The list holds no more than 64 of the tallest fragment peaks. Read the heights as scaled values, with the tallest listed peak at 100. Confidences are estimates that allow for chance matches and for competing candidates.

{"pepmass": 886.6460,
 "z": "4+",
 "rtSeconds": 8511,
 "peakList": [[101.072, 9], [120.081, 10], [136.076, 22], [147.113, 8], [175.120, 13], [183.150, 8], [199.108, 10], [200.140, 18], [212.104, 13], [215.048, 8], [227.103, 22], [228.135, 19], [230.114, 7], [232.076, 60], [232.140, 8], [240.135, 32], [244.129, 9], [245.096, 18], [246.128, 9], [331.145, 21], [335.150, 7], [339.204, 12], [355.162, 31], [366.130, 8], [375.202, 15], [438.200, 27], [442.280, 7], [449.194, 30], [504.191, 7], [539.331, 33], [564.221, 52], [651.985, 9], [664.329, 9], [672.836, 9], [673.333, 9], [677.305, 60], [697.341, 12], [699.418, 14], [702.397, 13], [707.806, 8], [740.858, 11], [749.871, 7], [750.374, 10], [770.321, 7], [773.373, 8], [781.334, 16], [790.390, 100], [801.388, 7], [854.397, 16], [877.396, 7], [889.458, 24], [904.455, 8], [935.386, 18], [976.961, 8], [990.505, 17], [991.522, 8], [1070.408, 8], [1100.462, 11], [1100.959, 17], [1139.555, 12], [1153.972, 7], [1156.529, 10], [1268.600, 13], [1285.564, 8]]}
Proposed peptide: AC(+57.02)VPIQQC(+57.02)GC(+57.02)YHNGVYYEPEQTVLIDNC(+57.02)R 0.90
Modifications: carbamidomethylation on C2, carbamidomethylation on C8, carbamidomethylation on C10 and carbamidomethylation on C28
Precursor mass error: +2.1 ppm
Intensity explained: 53%
Bond coverage: 11 of 28
Protein match: IgGFc-binding protein (FCGBP, Q9Y6R7)
Protein's organism: Homo sapiens
Order not shown by the fragments: A1-C2, P4-E18, P19-Q21
Identified fragments: 175.120 is y1 +R, 335.150 is y2 +C(+57.02), 449.194 is y3 +N, 564.221 is y4 +D, 677.305 is y5 +I, 790.390 is y6 +L, 889.458 is y7 +V, 990.505 is y8 +T, 672.836 is y11(2+) +PEQ, 232.076 is b2 +AC(+57.02), 331.145 is b3 +V, 1100.462 is b18(2+), 1285.564 is y21-NH3(2+), 199.108 is EP-CO internal, 212.104 is QT-H2O internal, 227.103 is EP internal, 230.114 is QT internal, 339.204 is PIQ internal, 355.162 is PEQ internal, 101.072 is immonium Q, 136.076 is immonium Y, 673.333 is y11(2+) iso1, 1100.959 is b18(2+) iso1

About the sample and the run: Source organism: Homo sapiens. The sample: material: colorectal tissue, microdissected cells (FFPE); clinical group: adenoma. The fragments were produced by HCD.